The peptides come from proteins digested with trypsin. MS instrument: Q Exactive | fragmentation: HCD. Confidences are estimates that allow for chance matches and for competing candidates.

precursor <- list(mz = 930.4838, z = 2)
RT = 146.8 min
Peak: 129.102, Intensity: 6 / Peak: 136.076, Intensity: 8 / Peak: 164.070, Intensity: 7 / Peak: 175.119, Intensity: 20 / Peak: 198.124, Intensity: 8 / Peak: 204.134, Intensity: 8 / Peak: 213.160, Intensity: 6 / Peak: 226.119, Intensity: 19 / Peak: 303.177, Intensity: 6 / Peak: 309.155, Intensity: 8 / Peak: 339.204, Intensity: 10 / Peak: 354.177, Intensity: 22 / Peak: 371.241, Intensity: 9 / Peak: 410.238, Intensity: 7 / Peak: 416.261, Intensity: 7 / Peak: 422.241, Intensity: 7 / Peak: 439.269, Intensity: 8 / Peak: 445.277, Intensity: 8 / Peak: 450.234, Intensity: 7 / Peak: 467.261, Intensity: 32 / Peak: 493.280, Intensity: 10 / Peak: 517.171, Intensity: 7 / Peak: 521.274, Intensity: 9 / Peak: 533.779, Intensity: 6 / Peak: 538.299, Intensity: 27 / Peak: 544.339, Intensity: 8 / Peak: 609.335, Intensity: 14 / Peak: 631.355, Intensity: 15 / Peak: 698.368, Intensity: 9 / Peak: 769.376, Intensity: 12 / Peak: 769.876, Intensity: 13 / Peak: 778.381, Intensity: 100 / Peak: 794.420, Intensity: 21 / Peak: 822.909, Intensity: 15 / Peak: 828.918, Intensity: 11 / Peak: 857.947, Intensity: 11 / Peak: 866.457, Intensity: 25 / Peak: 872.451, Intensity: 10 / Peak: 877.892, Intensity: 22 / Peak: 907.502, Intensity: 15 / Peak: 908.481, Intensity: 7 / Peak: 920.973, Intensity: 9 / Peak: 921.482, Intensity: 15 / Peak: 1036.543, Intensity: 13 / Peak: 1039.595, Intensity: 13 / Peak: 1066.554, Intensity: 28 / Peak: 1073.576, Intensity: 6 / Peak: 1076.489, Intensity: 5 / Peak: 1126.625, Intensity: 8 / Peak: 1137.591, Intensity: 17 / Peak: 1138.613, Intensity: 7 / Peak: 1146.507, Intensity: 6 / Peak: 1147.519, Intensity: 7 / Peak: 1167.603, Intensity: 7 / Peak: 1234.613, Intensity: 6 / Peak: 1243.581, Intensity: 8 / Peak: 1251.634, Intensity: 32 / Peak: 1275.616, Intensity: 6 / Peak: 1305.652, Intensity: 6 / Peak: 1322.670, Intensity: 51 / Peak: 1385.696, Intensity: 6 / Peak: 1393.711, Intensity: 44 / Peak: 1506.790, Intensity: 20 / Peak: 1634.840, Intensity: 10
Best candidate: (cam)-APQLAANTEIYSQLQR
P(correct): 0.80
Runners-up: none close
Observed mass: 1858.953 Da
Explained peaks:
1322.67 y11
1393.71 y12
1251.63 y10
467.26 b4
1066.55 b10
538.30 b5
866.46 y15++
354.18 b3
794.42 y6
1506.79 y13
175.12 y1
226.12 b2
1137.59 y9
907.50 y7
921.48 parent-H2O++
631.36 y5
609.34 b6
1036.54 y8
857.95 y15-NH3++
339.20 internal-PQL
1634.84 y14
521.27 b5-NH3
198.12 a2
136.08 imm. Y
439.27 a4
410.24 internal-PQLA
416.26 y3
450.23 b4-NH3
303.18 y2
1305.65 y11-NH3
1234.61 y10-NH3